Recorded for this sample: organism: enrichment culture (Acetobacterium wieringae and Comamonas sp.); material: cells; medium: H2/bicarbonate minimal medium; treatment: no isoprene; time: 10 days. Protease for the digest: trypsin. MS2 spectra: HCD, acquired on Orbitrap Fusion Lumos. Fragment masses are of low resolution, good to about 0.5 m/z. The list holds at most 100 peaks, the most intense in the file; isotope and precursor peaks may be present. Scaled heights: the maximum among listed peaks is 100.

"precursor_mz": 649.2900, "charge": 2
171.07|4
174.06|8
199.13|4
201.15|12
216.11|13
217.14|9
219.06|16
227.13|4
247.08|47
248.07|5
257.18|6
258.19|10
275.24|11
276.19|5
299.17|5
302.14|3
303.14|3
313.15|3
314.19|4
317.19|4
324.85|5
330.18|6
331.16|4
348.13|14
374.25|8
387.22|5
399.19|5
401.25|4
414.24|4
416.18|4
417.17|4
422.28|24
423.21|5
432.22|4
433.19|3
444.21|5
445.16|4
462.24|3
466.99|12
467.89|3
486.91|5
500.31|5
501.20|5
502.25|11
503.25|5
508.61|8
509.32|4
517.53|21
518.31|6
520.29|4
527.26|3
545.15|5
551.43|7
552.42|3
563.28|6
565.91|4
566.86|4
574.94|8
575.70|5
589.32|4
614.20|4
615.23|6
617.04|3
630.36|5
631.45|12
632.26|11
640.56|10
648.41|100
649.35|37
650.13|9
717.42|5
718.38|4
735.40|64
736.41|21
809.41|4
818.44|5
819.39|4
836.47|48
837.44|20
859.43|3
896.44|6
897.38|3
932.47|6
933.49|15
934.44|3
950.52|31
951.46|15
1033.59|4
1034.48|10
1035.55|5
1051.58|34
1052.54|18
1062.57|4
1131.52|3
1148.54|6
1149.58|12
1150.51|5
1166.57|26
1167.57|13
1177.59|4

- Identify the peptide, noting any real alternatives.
  MDTNTSPEFQK (very high, 99%)

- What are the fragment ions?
  a2	219.06
b2	247.08
y2-H2O	257.18
y2-NH3	258.19
y2	275.24
y5(2+)	324.85
b3-H2O	330.18
b3	348.13
y3	422.28
y3 13C	423.21
b4-H2O	444.21
b4	462.24
b5-H2O	545.15
y4	551.43
y4 13C	552.42
b5	563.28
y10-H2O(2+)	574.94
y5-H2O	630.36
y5-NH3	631.45
p-H2O(2+)	640.56
y6-H2O	717.42
y6	735.40
y6 13C	736.41
y7-H2O	818.44
y7	836.47
y7 13C	837.44
b8-NH3	859.43
y8-H2O	932.47
y8-NH3	933.49
y8-NH3 13C	934.44
y8	950.52
y8 13C	951.46
y9-H2O	1033.59
y9-NH3	1034.48
y9-NH3 13C	1035.55
y9	1051.58
y9 13C	1052.54
y10-H2O	1148.54
y10-NH3	1149.58
y10-NH3 13C	1150.51
y10	1166.57
y10 13C	1167.57

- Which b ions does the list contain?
  b2, b3, b4 and b5.